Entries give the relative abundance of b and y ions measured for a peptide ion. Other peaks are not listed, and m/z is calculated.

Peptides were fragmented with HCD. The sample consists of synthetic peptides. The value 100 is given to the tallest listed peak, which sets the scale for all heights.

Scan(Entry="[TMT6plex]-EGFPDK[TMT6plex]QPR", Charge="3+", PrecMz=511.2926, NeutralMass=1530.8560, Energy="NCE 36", peak_mz=[175.119,272.172,359.213,379.248,400.230,416.234,485.288,558.822,563.303,566.824,587.333,630.853,679.379,757.488,775.382,969.568,1173.658], intensity=[25,18,20,100,4,34,14,3,52,33,28,35,21,4,71,14,3], ann=["y1","y2","b1","y4 2+","y3","b2","y6 2+","y7 2+","b3","b6 2+","y8 2+","b7 2+","b8 2+","y4","b5","y6","y8"])

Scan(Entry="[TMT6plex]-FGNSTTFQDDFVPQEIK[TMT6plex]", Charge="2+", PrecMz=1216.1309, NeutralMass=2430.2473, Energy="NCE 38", peak_mz=[376.276,377.239,434.260,489.360,548.303,618.402,635.335,736.383,746.461,837.430,843.514,942.582,984.499,1089.651,1112.557,1204.677,1227.584,1319.704,1342.611,1489.680,1588.748], intensity=[63,18,9,34,16,17,12,14,4,16,100,6,8,5,6,3,9,2,23,9,5], ann=["y1","b1","b2","y2","b3","y3","b4","b5","y4","b6","y5","y6","b7","y7","b8","y8","b9","y9","b10","b11","b12"])

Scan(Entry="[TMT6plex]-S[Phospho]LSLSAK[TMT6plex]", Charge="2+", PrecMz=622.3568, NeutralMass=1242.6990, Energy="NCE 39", peak_mz=[376.276,397.169,447.313,510.253,534.345,597.285,647.429,710.369,734.461,847.545], intensity=[84,45,61,2,100,3,38,2,54,35], ann=["y1","b1","y2","b2","y3","b3","y4","b4","y5","y6"])

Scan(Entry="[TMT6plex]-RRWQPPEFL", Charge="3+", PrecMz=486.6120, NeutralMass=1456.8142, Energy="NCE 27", peak_mz=[132.102,279.170,428.759,525.812,590.333,602.318,663.867], intensity=[19,14,5,1,100,2,45], ann=["y1","y2","b4 2+","b6 2+","b7 2+","y5","b8 2+"])

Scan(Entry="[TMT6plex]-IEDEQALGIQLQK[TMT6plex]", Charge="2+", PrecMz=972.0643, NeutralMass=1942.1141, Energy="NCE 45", peak_mz=[343.254,376.276,472.297,504.334,587.324,617.418,716.366,745.477,844.425,915.462,1028.546,1085.568,1198.652], intensity=[49,37,38,18,100,10,40,4,44,25,7,10,1], ann=["b1","y1","b2","y2","b3","y3","b4","y4","b5","b6","b7","b8","b9"])

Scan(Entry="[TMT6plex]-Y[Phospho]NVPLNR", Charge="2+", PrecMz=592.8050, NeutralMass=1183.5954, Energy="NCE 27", peak_mz=[175.119,289.162,499.299,587.243,686.311,783.364,896.448,1010.491], intensity=[78,38,71,19,100,8,42,43], ann=["y1","y2","y4","b2","b3","b4","b5","b6"])

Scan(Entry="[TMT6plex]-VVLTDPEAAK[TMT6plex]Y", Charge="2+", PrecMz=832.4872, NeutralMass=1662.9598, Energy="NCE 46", peak_mz=[329.239,428.307,539.339,541.391,610.376,642.439,681.413,757.466,810.456,854.518,907.509,983.561,1022.536], intensity=[100,64,18,25,11,9,12,33,4,1,22,2,1], ann=["b1","b2","y2","b3","y3","b4","y4","b5","y5","b6","y6","b7","y7"])

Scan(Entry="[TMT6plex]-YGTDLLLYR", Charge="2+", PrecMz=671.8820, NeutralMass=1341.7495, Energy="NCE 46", peak_mz=[175.119,338.182,393.234,450.255,451.266,551.303,564.350,666.330,677.434,779.414,792.461,892.498,893.509,950.531], intensity=[44,9,8,5,5,5,4,100,23,26,2,7,3,3], ann=["y1","y2","b1","b2","y3","b3","y4","b4","y5","b5","y6","b6","y7","y8"])

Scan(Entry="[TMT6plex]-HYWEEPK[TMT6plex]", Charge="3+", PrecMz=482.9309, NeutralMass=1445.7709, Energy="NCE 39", peak_mz=[184.118,237.168,265.650,358.690,367.229,376.276,423.211,473.328,487.732,530.292,602.371,716.372,731.414,845.414,974.457], intensity=[2,26,2,21,65,47,16,100,2,50,7,12,7,7,1], ann=["b1 2+","y2 2+","b2 2+","b3 2+","b1","y1","b4 2+","y2","b5 2+","b2","y3","b3","y4","b4","b5"])

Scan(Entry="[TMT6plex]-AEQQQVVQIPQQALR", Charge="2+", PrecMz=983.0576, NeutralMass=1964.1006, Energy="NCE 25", peak_mz=[175.119,288.203,301.207,359.240,430.250,487.299,558.308,615.357,686.367,712.410,814.426,825.494,913.494,953.553,1012.562,1052.621,1140.621,1151.690,1253.705,1279.748,1407.807,1478.816,1535.865,1664.908], intensity=[18,4,12,6,24,4,16,1,17,100,20,19,32,28,28,28,27,13,70,11,7,1,9,4], ann=["y1","y2","b1","y3","b2","y4","b3","y5","b4","y6","b5","y7","b6","y8","b7","y9","b8","y10","b9","y11","y12","b11","y13","y14"])

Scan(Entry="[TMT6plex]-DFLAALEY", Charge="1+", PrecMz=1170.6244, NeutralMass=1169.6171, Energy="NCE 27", peak_mz=[345.197,492.266,605.350,676.387,747.424,860.508,989.551], intensity=[10,17,42,67,100,92,96], ann=["b1","b2","b3","b4","b5","b6","b7"])